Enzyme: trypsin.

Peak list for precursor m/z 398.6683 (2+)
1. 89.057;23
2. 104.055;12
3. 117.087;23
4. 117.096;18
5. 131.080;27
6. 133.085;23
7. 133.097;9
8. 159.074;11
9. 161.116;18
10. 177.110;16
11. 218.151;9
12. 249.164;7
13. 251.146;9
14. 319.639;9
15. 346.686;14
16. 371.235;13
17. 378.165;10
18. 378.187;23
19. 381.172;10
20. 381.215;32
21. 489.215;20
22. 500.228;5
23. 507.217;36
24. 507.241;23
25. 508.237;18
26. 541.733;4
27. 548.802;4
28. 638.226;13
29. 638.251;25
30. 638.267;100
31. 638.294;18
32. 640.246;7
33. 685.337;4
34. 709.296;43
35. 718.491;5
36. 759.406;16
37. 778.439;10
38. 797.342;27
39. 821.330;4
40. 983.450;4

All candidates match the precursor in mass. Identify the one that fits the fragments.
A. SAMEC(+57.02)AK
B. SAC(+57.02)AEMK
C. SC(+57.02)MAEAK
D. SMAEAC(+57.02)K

The answer is A.

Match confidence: 95%
Assignments: 218.151 = y2, 378.187 = y3, 507.217 = y4, 638.267 = y5, 319.639 = y5^2+, 709.296 = y6, 159.074 = b2, 489.215 = y4-H2O, 131.080 = a2, 104.055 = immonium M